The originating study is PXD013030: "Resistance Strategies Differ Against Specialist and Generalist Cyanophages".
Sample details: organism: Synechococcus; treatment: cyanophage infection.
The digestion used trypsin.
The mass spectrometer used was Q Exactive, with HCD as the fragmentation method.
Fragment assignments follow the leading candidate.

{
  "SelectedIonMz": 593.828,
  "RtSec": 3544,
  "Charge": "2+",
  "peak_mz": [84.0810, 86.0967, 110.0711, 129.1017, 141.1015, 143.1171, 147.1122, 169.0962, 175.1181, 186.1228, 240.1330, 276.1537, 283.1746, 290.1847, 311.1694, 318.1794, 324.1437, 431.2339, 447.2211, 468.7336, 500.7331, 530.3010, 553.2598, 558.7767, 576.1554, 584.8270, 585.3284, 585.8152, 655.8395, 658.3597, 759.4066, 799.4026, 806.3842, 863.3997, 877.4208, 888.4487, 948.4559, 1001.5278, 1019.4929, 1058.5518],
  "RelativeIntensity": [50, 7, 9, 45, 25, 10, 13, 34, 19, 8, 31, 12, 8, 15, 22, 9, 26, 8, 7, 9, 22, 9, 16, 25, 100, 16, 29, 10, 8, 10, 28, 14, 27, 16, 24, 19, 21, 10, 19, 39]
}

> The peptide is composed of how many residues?
10 residues in total.

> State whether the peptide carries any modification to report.
No modification to report.

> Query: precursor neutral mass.
Result 1185.641 Da; calc: (m/z − 1.00728) × 2.

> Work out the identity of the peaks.
- 175.1181: y1 +R
- 431.2339: y3 +QQ
- 530.3010: y4 +V
- 658.3597: y5 +Q
- 759.4066: y6 +T
- 888.4487: y7 +E
- 1001.5278: y8 +L
- 1058.5518: y9 +G
- 186.1228: b2 +KG
- 169.0962: b2-NH3
- 584.8270: precursor-H2O++
- 84.0810: K-NH3 immonium
- 86.0967: L/I immonium

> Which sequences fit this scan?
KGLETQVQQR
Probability correct: 99%

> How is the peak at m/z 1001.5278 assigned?
m/z 1001.5278: y8, the last 8 residues (LETQVQQR), charge 1+.

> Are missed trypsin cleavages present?
1 missed, following K1.

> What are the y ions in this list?
y1, y3, y4, y5, y6, y7, y8 and y9.

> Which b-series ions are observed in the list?
b2.